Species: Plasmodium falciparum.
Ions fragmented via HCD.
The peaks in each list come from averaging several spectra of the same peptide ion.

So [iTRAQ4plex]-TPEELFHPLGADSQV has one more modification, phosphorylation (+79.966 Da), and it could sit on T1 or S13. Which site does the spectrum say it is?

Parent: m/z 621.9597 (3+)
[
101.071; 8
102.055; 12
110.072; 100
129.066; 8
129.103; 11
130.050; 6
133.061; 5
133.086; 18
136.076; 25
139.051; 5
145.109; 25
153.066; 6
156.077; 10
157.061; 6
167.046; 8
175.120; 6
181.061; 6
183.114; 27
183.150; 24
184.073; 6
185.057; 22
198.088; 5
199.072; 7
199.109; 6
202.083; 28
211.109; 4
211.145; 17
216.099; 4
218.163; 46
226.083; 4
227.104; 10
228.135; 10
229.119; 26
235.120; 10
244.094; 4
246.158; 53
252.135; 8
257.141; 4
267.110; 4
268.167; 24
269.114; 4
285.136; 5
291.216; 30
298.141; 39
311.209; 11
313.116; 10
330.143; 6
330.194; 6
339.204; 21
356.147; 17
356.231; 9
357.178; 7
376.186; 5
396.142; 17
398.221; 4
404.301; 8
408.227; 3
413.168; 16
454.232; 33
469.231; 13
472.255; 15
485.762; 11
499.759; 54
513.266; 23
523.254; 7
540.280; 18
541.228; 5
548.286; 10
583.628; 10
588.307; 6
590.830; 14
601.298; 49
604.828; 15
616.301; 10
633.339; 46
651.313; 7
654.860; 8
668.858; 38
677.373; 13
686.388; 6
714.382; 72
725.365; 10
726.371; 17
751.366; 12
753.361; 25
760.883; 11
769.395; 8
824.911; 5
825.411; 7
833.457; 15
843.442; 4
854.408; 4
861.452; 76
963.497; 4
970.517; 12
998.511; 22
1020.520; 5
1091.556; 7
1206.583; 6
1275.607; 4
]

ion(s): b7 2+ at 499.759, b5 at 714.382 and b6 at 861.452 | fits: S13 | does not fit: T1. site: S13 | peptide: [iTRAQ4plex]-TPEELFHPLGADS[Phospho]QV.

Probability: 99%
What each peak is: 101.071 immonium Q, 102.055 immonium E, 110.072 immonium H, 129.066 GA internal, 145.109 cleaved tag, 183.150 PL-CO internal, 199.109 PE-CO internal, 211.145 PL internal, 218.163 a1, 227.104 PE internal, 228.135 y2-H2O, 229.119 y2-NH3, 235.120 HP internal, 244.094 GAD internal, 246.158 b1, 257.141 FH-CO internal, 268.167 PLG internal, 285.136 FH internal, 339.204 PLGA internal, 356.147 PEE internal, 357.178 LGAD internal, 398.221 LFH internal, 454.232 PLGAD internal, 469.231 PEEL internal, 472.255 b3, 499.759 b7 2+, 548.286 b8 2+, 601.298 b4, 604.828 b9 2+, 616.301 PEELF internal, 633.339 b10 2+, 668.858 b11 2+, 686.388 a5, 714.382 b5, 726.371 b12 2+, 753.361 PEELFH internal, 760.883 b13-H3PO4 2+, 824.911 b14-H3PO4 2+, 825.411 b14-H3PO4 2+ isotope, 833.457 a6, 843.442 b6-H2O, 861.452 b6, 970.517 a7, 998.511 b7